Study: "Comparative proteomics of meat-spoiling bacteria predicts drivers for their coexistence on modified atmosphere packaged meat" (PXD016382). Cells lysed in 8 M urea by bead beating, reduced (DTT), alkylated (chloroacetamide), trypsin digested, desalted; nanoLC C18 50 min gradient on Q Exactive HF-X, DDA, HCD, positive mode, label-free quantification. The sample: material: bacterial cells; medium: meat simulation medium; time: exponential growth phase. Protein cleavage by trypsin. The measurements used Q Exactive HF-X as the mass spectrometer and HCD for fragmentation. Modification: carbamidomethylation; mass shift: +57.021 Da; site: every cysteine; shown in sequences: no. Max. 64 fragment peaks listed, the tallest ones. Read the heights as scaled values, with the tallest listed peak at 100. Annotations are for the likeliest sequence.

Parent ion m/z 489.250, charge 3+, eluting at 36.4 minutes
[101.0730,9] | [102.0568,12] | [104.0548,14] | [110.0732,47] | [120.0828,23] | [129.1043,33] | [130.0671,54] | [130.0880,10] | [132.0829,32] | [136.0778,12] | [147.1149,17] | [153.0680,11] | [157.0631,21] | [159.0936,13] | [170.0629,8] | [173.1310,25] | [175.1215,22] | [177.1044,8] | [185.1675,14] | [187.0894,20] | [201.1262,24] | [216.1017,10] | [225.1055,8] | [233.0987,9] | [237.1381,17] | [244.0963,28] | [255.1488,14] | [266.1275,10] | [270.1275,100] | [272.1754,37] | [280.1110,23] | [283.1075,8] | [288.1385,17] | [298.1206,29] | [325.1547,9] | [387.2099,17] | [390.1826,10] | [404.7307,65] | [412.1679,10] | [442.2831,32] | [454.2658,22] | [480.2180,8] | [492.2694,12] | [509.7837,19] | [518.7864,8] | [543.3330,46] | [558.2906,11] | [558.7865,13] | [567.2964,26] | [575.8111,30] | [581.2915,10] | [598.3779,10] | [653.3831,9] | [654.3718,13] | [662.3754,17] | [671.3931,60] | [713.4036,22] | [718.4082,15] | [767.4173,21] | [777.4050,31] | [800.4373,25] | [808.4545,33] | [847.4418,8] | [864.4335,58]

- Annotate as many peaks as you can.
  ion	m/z
y1	175.12
y2	272.18
y4	442.28
y5	543.33
y6	671.39
y7	808.45
y7++	404.73
y8++	454.27
y9++	518.79
y10++	575.81
y2-NH3	255.15
y6-H2O	653.38
y6-NH3	654.37
y9-H2O++	509.78
y10-NH3++	567.30
b2-H2O	298.12
b3-H2O	412.17
a1	102.06
a2	288.14
Q immonium	101.07
H immonium	110.07
W immonium	159.09

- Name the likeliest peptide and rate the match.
  EWNEVHQTGLPR
Conf.: 0.99

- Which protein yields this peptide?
  Threonine synthase (CKN69_07980, A0A7Z8G589, Carnobacterium divergens), residues 199 to 210.